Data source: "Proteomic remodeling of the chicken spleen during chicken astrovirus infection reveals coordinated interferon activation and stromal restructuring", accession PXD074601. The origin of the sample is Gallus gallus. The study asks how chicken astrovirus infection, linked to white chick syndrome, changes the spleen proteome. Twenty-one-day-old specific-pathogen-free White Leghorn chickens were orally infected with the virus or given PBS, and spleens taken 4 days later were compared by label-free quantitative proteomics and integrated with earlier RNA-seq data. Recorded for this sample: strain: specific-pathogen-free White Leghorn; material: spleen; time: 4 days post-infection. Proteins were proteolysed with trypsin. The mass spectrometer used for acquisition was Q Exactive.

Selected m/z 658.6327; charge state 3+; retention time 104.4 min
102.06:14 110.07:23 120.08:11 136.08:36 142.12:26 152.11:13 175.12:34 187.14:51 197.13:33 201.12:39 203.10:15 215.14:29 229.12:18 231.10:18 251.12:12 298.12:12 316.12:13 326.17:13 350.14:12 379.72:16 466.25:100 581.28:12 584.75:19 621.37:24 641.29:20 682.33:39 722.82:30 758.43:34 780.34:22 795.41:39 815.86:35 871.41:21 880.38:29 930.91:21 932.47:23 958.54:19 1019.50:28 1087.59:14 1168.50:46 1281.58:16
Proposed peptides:
1. LTEADYLC(+45.99)SHLTDGPHR	firm, 99%
Modified residues: methylthio (MMTS) blocking on C8
Elemental formula: C83H128N24O28S2
Monoisotopic mass: 1972.8771 Da
Precursor error: -0.4 ppm
Backbone bonds with an ion: 14 of 16
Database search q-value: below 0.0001
Source protein: Tudor-interacting repair regulator protein (NUDT16L1, Q9IAY5)
Neutral mass: 1972.876 Da
Stretches of unproven order: G14-H16
Annotation:
102.06: immonium E
110.07: immonium H
136.08: immonium Y
175.12: y1
187.14: a2
197.13: b2-H2O
203.10: internal TE-CO
215.14: b2
231.10: internal TE
316.12: internal EAD
326.17: b3-H2O
350.14: internal ADY
466.25: y4
581.28: y5
584.75: y10++
641.29: y11++
682.33: y6
722.82: y12++
780.34: y13++
795.41: y7
815.86: y14++
880.38: y15++
930.91: y16++
932.47: y8
1019.50: y9
1168.50: y10
1281.58: y11